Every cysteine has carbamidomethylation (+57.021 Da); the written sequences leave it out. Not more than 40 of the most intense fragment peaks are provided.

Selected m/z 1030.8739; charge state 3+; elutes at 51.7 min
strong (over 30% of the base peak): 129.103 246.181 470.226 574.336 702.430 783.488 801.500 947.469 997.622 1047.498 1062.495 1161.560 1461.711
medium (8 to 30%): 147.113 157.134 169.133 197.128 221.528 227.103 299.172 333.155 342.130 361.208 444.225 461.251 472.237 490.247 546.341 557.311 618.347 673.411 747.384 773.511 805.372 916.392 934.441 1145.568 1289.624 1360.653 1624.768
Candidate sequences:
* KFNALKVPVPEDKYTAQVDAEEKEDVK (very high, 99%)
PTMs: none | Precursor mass error: +2.5 ppm | Share of listed intensity explained: 92% | Bond coverage: 19 of 26 | Neutral mass: 3089.600 Da | Order not shown by the fragments: K1-A4, P8-V9, P10-E11, D12-K13, A20-E21
Assignments: 129.103 y1-H2O+, 147.113 y1+, 169.133 internal VP-CO, 197.128 internal VP, 227.103 internal PE, 246.181 y2+, 299.172 internal NAL, 333.155 internal FNA, 342.130 internal PED, 361.208 y3+, 444.225 b4-NH3+, 461.251 b4+, 470.226 internal PEDK, 472.237 y4-H2O+, 490.247 y4+, 546.341 a5+, 557.311 b5-NH3+, 574.336 b5+, 618.347 y5+, 702.430 b6+, 747.384 y6+, 783.488 b7-H2O+, 801.500 b7+, 934.441 y16++, 947.469 y8+, 997.622 b9+, 1047.498 y18++, 1062.495 y9+, 1145.568 y20++, 1161.560 y10+, 1289.624 y11+, 1360.653 y12+, 1461.711 y13+, 1624.768 y14+

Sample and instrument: The sample was sourced from Homo sapiens. Experimental condition: material: colon tissue; method: LC-MS/MS, Q Exactive HF. The peptides come from proteins digested with trypsin. Fragmentation: HCD.